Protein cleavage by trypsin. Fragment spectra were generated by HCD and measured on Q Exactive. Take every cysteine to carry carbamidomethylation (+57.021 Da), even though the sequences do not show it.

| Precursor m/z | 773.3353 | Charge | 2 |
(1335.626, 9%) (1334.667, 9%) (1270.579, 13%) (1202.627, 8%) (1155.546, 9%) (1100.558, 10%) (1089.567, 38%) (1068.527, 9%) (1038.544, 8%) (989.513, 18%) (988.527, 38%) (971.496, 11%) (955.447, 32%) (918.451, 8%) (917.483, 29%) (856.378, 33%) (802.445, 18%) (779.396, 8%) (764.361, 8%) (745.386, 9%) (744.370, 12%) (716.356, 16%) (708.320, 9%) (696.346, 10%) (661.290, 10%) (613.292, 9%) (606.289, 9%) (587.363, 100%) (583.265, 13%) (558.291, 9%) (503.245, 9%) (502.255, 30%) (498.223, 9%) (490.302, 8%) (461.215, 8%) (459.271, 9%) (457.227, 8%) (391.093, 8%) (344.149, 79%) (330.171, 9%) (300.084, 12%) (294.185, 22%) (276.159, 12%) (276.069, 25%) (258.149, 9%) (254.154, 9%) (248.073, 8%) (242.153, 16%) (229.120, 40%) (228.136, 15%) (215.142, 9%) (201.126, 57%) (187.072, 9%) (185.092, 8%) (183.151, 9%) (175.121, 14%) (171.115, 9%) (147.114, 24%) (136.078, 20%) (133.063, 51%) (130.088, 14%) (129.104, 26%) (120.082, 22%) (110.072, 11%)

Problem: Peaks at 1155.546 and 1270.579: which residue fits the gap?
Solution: The residue mass of aspartate (D) is 115.027, which matches the gap of 115.033.

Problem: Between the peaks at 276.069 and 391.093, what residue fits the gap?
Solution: The distance between the peaks is 115.024, which fits the residue mass of aspartate (D), 115.027.

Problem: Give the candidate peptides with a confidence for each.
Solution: DCDSLVCLCEFK
Probability: 0.99

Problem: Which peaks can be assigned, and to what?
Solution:
y(1) +K	147.11
y(2) +F	294.19
y(4) +CE	583.27
y(5) +L	696.35
y(6) +C	856.38
y(7) +V	955.45
y(8) +L	1068.53
y(9) +S	1155.55
y(10) +D	1270.58
b(2) +DC	276.07
b(3) +D	391.09
y(1)-18	129.10
y(1)-17	130.09
a(2)	248.07
immonium F	120.08

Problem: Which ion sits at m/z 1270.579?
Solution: The peak at m/z 1270.579 belongs to y(10), i.e. the last 10 residues (DSLVCLCEFK), charge 1+.

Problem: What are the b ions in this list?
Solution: b2 and b3.

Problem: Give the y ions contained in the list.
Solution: y1, y2, y4, y5, y6, y7, y8, y9 and y10.

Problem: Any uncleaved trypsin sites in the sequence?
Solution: No, none.